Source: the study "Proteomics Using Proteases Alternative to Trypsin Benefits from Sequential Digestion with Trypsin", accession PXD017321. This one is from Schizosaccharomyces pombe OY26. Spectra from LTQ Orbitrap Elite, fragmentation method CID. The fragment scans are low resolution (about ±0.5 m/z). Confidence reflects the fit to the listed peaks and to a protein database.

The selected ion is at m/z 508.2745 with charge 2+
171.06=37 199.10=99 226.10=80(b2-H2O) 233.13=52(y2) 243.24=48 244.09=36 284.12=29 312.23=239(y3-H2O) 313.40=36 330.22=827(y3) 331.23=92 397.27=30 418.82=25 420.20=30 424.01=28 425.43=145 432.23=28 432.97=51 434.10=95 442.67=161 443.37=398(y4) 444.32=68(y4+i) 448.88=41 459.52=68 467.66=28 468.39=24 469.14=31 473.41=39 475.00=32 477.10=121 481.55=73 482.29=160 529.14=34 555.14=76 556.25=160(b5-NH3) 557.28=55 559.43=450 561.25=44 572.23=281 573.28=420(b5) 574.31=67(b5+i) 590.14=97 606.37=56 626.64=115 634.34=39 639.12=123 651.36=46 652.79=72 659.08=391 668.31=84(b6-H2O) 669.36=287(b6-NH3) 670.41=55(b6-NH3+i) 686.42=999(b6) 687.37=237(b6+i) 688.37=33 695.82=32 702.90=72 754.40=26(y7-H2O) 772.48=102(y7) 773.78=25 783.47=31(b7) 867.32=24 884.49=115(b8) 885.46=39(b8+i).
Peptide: DKTNNLPTL [firm]
Modified residues: none
Chemical formula: C43H74N12O16
Calculated monoisotopic mass: 1014.5346 Da
Precursor error: -0.1 ppm
Explained intensity: 54%
Protein match: Uncharacterized hydrolase C25B8.12c (SPAC25B8.12c, Q9UTA6)
Taxon: Schizosaccharomyces pombe
Precursor neutral mass: 1014.534 Da